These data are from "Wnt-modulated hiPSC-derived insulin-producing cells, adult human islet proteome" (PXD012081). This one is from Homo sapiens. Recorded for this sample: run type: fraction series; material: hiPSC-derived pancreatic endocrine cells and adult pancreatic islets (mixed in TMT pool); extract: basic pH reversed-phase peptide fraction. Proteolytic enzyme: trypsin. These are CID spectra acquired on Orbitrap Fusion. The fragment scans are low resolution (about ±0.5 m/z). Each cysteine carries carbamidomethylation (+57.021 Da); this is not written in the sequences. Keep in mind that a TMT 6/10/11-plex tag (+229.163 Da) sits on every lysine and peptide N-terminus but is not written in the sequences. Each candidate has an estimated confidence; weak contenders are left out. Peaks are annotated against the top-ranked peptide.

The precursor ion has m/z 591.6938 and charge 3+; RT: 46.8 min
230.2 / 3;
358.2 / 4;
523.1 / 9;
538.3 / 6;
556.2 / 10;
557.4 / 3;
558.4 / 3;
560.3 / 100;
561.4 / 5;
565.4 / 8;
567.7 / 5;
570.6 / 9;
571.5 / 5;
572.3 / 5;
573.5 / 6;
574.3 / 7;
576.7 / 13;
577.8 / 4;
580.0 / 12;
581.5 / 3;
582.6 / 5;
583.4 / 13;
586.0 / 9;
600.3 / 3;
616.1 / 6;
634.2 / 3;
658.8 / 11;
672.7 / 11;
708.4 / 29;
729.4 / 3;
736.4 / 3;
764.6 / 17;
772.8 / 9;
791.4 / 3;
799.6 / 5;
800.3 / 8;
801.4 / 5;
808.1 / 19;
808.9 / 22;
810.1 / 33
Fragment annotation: y6 600.3; y7 +E 729.4; y10^2 +TKE 658.8; b1 +Q 358.2; b5^2 523.1; b7^2 +EG 616.1; b8^2 +L 672.7; b10^2 +AL 764.6; y6-17 583.4; y11^2 or b9^2 708.4; p-18^3 586.0
Peptide: QVTKEEGLALAR
Assignment confidence: 0.99
Modifications: only the fixed ones | Formula: C72[13C]8H139N19[15N]2O23 | Error: +1.9 ppm | Bond coverage: 7 of 11 | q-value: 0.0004 | Source protein: GTP-binding protein Rit1 (RIT1, Q92963) | Location: 143-154 | Taxon: Homo sapiens